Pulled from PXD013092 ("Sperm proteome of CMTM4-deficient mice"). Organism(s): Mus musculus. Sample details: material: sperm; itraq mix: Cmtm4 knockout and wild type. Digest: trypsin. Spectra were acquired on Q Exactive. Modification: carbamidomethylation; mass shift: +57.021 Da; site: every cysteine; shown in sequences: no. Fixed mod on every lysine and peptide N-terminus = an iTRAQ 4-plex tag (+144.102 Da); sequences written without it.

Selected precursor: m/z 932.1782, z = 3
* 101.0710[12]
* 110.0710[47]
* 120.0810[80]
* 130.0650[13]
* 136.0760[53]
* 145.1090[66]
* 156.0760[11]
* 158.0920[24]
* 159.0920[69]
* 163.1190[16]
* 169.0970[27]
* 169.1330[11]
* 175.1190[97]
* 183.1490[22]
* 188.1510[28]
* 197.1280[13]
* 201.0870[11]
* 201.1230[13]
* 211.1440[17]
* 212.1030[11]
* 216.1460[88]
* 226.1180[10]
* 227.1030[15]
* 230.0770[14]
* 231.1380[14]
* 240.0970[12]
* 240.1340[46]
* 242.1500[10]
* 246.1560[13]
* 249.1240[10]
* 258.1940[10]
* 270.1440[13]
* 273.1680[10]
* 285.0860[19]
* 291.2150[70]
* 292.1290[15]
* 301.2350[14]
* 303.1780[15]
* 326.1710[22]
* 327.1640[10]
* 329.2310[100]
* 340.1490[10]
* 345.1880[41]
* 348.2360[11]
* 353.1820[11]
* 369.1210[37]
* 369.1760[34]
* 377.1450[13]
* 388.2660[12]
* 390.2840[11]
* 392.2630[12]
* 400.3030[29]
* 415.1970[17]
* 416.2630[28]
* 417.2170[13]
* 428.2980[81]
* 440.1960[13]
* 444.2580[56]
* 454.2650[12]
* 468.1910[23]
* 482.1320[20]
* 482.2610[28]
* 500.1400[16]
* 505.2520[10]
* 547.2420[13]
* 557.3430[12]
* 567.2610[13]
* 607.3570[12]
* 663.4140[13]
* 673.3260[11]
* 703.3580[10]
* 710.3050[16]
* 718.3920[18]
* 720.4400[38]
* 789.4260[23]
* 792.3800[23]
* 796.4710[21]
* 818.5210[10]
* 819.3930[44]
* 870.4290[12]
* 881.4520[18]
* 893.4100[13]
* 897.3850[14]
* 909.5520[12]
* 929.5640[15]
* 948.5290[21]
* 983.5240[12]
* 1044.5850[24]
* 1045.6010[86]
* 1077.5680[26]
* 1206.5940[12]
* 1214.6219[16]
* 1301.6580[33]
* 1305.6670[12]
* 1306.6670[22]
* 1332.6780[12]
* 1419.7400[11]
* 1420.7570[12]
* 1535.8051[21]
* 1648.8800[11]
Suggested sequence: ALVPAAELLDSGVISHELYQQLQR - 99%
Chemical formula: C122[13C]3H204N33[15N]O38
Monoisotopic mass: 2793.5147 Da
Intensity explained: 38%
Source protein: Plectin (Plec, Q9QXS1)
Peaks accounted for: imm. Q (101.0710), imm. H (110.0710), imm. Y (136.0760), intact tag (145.1090), y1-NH3 (158.0920), y1 (175.1190), a1 (188.1510), b1 (216.1460), internal PAA (240.1340), a2 (301.2350), y2 (303.1780), b2 (329.2310), internal PAAE (369.1760), a3 (400.3030), y3 (416.2630), b3 (428.2980), internal PAAEL (482.2610), b7 (796.4710), b8 (909.5520), y7 (948.5290), y8 (1077.5680), y9 (1214.6219), y10 (1301.6580)